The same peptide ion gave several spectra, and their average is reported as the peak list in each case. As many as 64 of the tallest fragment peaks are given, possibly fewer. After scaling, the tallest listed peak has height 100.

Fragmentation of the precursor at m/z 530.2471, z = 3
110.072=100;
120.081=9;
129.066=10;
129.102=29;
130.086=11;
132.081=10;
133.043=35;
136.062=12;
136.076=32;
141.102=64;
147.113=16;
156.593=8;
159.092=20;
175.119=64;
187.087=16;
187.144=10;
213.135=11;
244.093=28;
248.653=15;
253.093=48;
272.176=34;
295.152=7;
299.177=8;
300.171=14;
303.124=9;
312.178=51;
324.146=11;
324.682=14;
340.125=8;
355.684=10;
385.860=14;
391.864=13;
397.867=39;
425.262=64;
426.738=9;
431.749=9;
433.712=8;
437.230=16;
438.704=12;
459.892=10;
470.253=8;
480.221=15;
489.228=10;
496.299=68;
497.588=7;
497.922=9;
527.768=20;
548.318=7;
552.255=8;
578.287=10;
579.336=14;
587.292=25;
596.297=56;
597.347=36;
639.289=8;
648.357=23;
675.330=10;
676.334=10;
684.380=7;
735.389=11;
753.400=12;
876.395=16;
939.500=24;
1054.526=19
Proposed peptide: LWHDSVS[Phospho]STALHR (0.95)
Modifications: phosphorylation on S7; Chemical formula: C66H102N21O23P; Monoisotopic mass: 1587.7195 Da; Cleavages seen: 10 of 12
Labelled peaks: 175.119 is y1, 312.178 is y2, 156.593 is y2^2, 425.262 is y3, 213.135 is y3^2, 496.299 is y4, 248.653 is y4^2, 597.347 is y5, 299.177 is y5^2, 684.380 is y6, 300.171 is b2, 437.230 is b3, 552.255 is b4, 639.289 is b5, 295.152 is y2-NH3, 579.336 is y5-H2O, 753.400 is y7-H3PO4, 426.738 is y8-H3PO4^2, 939.500 is y9-H3PO4, 470.253 is y9-H3PO4^2, 1054.526 is y10-H3PO4, 527.768 is y10-H3PO4^2, 596.297 is y11-H3PO4^2, 272.176 is a2, 497.588 is p-H3PO4^3, 253.093 is internal HD, 324.146 is internal WH, 340.125 is internal HDS, 110.072 is imm. H, 159.092 is imm. W, 497.922 is p-H3PO4^3 iso1

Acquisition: The sample analysed here came from Escherichia coli. Peptide fragmentation: HCD.